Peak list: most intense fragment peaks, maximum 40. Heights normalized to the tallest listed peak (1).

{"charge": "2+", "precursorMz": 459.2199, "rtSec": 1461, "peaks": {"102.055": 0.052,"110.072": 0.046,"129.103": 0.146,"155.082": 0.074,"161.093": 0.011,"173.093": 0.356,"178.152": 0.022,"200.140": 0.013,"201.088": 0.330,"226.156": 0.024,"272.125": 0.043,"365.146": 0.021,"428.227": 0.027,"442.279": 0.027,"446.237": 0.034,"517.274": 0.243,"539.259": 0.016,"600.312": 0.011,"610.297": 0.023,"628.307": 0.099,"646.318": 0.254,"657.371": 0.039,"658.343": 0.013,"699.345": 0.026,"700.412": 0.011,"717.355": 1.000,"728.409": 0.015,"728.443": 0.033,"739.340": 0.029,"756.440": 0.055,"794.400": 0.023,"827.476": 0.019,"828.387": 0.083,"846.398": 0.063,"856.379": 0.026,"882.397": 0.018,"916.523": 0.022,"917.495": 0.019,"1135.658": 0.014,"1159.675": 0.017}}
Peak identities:
446.24 y4
517.27 y5
646.32 y6
717.36 y7
846.40 y8
201.09 b2
272.13 b3
628.31 b6
699.35 b7
828.39 b8
428.23 y4-H2O
610.30 b6-H2O
173.09 a2
600.31 a6
102.06 imm. E
Interpretation: AEAEARAEA, probability 90%
Monoisotopic mass: 916.4250 Da
Error: +0.2 ppm
Explained intensity: 78%

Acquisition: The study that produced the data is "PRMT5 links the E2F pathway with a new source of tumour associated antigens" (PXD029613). The specimen is from Homo sapiens. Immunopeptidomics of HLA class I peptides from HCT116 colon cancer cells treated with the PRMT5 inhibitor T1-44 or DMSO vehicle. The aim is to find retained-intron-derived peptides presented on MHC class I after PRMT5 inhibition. Conditions of this sample: strain: HCT116; material: colon cancer cells. The samples were not digested with a protease. Acquisition was done on Orbitrap Fusion Lumos.